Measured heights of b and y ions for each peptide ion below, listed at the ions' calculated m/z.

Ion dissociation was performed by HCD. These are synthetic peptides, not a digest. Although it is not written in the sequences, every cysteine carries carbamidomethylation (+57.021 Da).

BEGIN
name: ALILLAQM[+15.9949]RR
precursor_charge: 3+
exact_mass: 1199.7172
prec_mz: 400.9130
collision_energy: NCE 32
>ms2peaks
166.114 , 2 [y2++];
175.119 , 55 [y1];
185.128 , 61 [b2];
298.213 , 14 [b3];
331.220 , 4 [y2];
339.179 , 12 [y5++];
395.721 , 47 [y6++];
411.297 , 3 [b4];
452.263 , 100 [y7++];
508.805 , 88 [y8++];
565.347 , 6 [y9++];
677.351 , 2 [y5];
790.435 , 3 [y6]
END

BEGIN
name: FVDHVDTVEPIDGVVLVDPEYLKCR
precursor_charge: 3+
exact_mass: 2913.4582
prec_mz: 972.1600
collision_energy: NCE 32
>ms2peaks
175.119 , 17 [y1];
335.150 , 7 [y2];
463.245 , 6 [y3];
483.247 , 34 [y7++];
499.230 , 18 [b4];
521.746 , 5 [b9++];
540.761 , 9 [y8++];
570.272 , 12 [b10++];
598.298 , 15 [b5];
696.371 , 5 [y11++];
712.838 , 23 [b13++];
713.325 , 18 [b6];
739.392 , 14 [y5];
762.372 , 20 [b14++];
811.907 , 7 [b15++];
913.441 , 17 [b8];
965.487 , 100 [y7];
1042.484 , 53 [b9];
1080.514 , 37 [y8];
1179.583 , 30 [y9];
1292.667 , 31 [y10];
1391.735 , 19 [y11];
1424.669 , 15 [b13];
1523.738 , 9 [b14]
END

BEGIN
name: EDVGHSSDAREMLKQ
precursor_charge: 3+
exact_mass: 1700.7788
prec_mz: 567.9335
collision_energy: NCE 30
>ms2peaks
147.076 , 78 [y1];
245.077 , 27 [b2];
275.171 , 12 [y2];
344.145 , 3 [b3];
388.255 , 2 [y3];
401.167 , 2 [b4];
438.242 , 100 [y7++];
495.755 , 1 [y8++];
527.731 , 2 [b10++];
538.226 , 10 [b5];
539.271 , 4 [y9++];
582.788 , 21 [y10++];
625.258 , 4 [b6];
648.339 , 1 [y5];
651.317 , 19 [y11++];
657.773 , 12 [b12++];
679.828 , 34 [y12++];
714.315 , 20 [b13++];
778.362 , 37 [b14++];
786.875 , 4 [y14++];
827.317 , 28 [b8];
1077.536 , 1 [y9];
1164.568 , 4 [y10];
1427.622 , 2 [b13]
END

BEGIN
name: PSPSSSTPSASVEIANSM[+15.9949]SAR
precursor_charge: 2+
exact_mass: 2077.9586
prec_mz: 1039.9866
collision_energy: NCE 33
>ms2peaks
175.119 , 5 [y1];
185.092 , 30 [b2];
333.188 , 4 [y3];
369.177 , 12 [b4];
456.209 , 4 [b5];
543.241 , 4 [b6];
567.255 , 4 [y5];
644.289 , 19 [b7];
681.298 , 14 [y6];
718.346 , 13 [y14++];
752.336 , 31 [y7];
865.420 , 14 [y8];
899.411 , 5 [b10];
899.418 , 5 [y18++];
947.944 , 87 [y19++];
991.460 , 5 [y20++];
994.462 , 24 [y9];
1093.531 , 16 [y10];
1180.563 , 26 [y11];
1251.600 , 5 [y12];
1338.632 , 8 [y13];
1435.685 , 100 [y14];
1536.732 , 11 [y15];
1623.764 , 4 [y16]
END

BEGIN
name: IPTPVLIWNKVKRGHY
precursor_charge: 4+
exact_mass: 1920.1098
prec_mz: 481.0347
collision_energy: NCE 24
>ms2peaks
182.081 , 43 [y1];
211.144 , 5 [b2];
312.192 , 2 [b3];
396.553 , 4 [y9+++];
409.245 , 1 [b4];
434.247 , 3 [y10+++];
471.942 , 3 [y11+++];
501.286 , 7 [y8++];
504.965 , 1 [y12+++];
508.313 , 8 [b5];
537.316 , 43 [y13+++];
570.998 , 29 [y14+++];
580.686 , 2 [b15+++];
594.325 , 25 [y9++];
603.349 , 100 [y15+++];
621.397 , 5 [b6];
650.867 , 13 [y10++];
707.409 , 9 [y11++];
734.481 , 1 [b7];
756.944 , 3 [y12++];
805.470 , 32 [y13++];
855.994 , 2 [y14++]
END

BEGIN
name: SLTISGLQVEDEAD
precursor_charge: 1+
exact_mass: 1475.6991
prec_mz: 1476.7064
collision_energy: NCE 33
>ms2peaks
201.123 , 29 [b2];
302.171 , 100 [b3];
415.255 , 27 [b4];
559.309 , 39 [b6];
800.451 , 24 [b8];
899.520 , 23 [b9]
END

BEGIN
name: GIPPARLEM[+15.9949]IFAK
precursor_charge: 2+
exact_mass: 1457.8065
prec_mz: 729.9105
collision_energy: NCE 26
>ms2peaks
147.113 , 10 [y1];
171.113 , 2 [b2];
218.150 , 7 [y2];
268.166 , 1 [b3];
365.218 , 7 [y3];
621.339 , 2 [b11++];
625.338 , 4 [y5];
644.858 , 100 [y11++];
656.858 , 4 [b12++];
701.400 , 1 [y12++];
1094.603 , 2 [y9];
1191.655 , 2 [y10];
1241.671 , 7 [b11];
1288.708 , 6 [y11];
1312.708 , 6 [b12]
END

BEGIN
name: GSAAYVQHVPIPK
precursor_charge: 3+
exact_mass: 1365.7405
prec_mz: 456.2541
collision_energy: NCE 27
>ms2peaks
145.061 , 32 [b2];
147.113 , 21 [y1];
216.098 , 11 [b3];
244.166 , 100 [y2];
287.135 , 6 [b4];
345.719 , 5 [y6++];
357.250 , 4 [y3];
409.748 , 9 [y7++];
454.302 , 39 [y4];
459.282 , 32 [y8++];
540.814 , 77 [y9++];
553.371 , 12 [y5];
576.332 , 96 [y10++];
611.851 , 92 [y11++];
690.430 , 17 [y6];
818.488 , 15 [y7];
917.557 , 9 [y8]
END